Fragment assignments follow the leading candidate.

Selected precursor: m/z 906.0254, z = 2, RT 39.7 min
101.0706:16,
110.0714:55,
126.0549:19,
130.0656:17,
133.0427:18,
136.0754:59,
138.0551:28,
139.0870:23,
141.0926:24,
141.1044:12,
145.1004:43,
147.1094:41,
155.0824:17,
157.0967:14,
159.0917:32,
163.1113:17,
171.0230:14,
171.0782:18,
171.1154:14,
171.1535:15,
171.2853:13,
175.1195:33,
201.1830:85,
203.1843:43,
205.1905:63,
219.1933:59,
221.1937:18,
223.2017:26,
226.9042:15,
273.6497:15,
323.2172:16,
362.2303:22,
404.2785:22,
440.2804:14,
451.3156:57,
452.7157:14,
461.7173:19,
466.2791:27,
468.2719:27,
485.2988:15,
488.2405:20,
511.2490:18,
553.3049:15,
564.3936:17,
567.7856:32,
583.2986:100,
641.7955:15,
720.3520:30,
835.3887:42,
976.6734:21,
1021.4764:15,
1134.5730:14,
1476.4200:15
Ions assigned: 110.0714 is imm. H; 136.0754 is imm. Y; 440.2804 is a(1); 451.3156 is y(1); 452.7157 is b(5)-H2O++; 461.7173 is b(5)++; 468.2719 is b(1); 511.2490 is b(6)++; 564.3936 is y(2); 567.7856 is b(7)++; 583.2986 is b(2); 720.3520 is b(3); 835.3887 is b(4); 976.6734 is y(6); 1021.4764 is b(6); 1134.5730 is b(7)
Suggested sequence: (+304.21)-YDHN(+0.98)SVLLIK(+304.21) - 99%
Modifications: an iTRAQ 8-plex tag on the N-terminus, deamidation on N4 and an iTRAQ 8-plex tag on K10; Chemical formula: C69[13C]14H135N19[15N]2O23; Cleavages seen: 9 of 9; Measured neutral mass: 1810.036 Da

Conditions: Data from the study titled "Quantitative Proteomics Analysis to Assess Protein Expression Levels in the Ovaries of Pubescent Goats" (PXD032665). Derived from Capra hircus. Sample details: strain: Anhui white goat; material: ovary; itraq mix: prepubertal and pubertal ovaries. Digestion: trypsin. Acquisition was done on Q Exactive HF.